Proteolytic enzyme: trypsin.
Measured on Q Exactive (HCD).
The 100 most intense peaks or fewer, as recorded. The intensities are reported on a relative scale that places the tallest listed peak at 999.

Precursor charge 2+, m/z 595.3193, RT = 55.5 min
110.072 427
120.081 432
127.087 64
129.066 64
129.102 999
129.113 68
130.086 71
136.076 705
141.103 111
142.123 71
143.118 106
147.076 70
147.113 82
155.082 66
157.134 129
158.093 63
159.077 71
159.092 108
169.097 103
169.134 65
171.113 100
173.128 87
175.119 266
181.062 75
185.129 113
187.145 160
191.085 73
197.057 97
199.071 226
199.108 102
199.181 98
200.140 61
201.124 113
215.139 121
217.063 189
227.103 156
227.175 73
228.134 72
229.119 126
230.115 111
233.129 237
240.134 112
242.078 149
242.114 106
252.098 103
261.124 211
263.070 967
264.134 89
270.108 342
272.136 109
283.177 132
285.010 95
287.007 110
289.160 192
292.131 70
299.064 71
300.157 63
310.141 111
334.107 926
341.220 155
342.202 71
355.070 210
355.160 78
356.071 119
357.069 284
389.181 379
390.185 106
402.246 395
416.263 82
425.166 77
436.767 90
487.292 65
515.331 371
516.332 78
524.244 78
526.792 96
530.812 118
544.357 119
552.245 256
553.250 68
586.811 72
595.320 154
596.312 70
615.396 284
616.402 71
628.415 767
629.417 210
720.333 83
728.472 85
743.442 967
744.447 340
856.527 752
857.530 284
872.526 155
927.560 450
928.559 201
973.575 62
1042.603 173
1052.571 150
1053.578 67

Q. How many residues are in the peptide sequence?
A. 10 amino acid residues.

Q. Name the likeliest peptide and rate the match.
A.
1. M[+15.9949]DALDLLLNR, high

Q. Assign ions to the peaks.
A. b2 at 263.07 | y6 at 743.44 | b3 at 334.11 | y5 at 628.42 | y7 at 856.53 | y8 at 927.56 | y3 at 402.25 | y4 at 515.33 | b3-CH4SO at 270.11 | y6 isotope at 744.45 | y7 isotope at 857.53 | y1 at 175.12 | b2-CH4SO at 199.07 | y5 isotope at 629.42 | y8 isotope at 928.56 | y2 at 289.16 | internal LLN at 341.22 | prec++ at 595.32 | y2-NH3 at 272.14 | y4 isotope at 516.33 | internal LDL at 342.20 | imm R at 129.11 | internal DAL at 300.16 | y1-NH3 at 158.09